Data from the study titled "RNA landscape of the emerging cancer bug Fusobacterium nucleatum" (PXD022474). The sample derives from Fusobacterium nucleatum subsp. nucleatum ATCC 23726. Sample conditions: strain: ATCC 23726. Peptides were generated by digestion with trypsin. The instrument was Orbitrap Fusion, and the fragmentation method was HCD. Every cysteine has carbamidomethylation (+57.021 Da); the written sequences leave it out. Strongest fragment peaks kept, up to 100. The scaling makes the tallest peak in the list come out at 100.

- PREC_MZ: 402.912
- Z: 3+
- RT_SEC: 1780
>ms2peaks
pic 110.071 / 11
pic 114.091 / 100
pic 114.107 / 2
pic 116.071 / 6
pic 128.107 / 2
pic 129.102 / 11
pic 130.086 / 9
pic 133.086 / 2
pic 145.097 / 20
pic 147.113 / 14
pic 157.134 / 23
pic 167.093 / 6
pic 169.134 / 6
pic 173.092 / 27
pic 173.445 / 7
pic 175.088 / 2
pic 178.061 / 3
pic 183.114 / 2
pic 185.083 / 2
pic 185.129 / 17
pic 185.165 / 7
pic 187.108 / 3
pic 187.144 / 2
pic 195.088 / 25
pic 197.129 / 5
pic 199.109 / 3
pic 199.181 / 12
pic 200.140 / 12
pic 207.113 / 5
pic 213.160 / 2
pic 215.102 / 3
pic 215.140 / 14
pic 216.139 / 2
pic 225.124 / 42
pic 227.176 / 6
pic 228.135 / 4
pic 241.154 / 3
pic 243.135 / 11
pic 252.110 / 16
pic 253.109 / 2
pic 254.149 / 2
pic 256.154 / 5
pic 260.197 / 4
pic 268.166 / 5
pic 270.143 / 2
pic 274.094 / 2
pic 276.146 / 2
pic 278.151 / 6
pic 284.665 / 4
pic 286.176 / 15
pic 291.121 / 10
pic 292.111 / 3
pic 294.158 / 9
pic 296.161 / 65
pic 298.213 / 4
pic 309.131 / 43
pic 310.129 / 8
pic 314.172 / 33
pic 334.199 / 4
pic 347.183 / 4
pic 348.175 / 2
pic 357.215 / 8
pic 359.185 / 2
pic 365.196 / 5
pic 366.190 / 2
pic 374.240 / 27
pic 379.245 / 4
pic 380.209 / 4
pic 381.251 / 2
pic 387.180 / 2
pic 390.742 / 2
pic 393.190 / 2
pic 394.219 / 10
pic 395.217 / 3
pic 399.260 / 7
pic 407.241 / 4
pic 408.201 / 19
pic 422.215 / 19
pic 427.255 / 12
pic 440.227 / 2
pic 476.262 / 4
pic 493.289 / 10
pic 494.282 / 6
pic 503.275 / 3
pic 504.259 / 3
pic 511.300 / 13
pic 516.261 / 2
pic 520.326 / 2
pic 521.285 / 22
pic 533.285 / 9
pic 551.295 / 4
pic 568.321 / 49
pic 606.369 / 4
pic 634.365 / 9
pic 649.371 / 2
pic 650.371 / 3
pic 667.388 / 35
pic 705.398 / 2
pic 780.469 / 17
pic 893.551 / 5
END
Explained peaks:
imm. H 110.071
a_1 114.091
y_1-H2O 129.102
y_1-NH3 130.086
internal TA-CO 145.097
y_1 147.113
internal AL-CO 157.134
internal GH-CO 167.093
internal TA 173.092
internal AL 185.129
internal LV-CO 185.165
internal GH 195.088
internal LL-CO 199.181
internal NI-CO 200.140
internal LV 213.160
a_2 215.140
b_2-H2O 225.124
internal LL 227.176
internal NI 228.135
b_2 243.135
internal HN 252.110
y_4^2 256.154
y_2 260.197
y_5-NH3^2 276.146
y_5^2 284.665
a_3 286.176
internal VGH 294.158
b_3-H2O 296.161
internal ALL 298.213
internal GHN 309.131
b_3 314.172
y_6^2 334.199
y_3-NH3 357.215
internal HNI 365.196
y_3 374.240
y_7^2 390.742
a_4 399.260
internal LVGH 407.241
internal VGHN 408.201
internal GHNI 422.215
b_4 427.255
y_4-H2O 493.289
y_4 511.300
y_5-NH3 551.295
y_5 568.321
y_6-NH3 650.371
y_6 667.388
y_7 780.469
y_8 893.551
Possible peptides:
1) (ac)-VTALLVGHNIK	90%
Formula: C55H95N15O15 | Theoretical neutral mass: 1205.7132 Da | Matched intensity: 80% | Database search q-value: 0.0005 | From protein: Electron transfer flavoprotein FAD-binding domain protein (etfA, D5RDU7) | Stretches of unproven order: V1-T2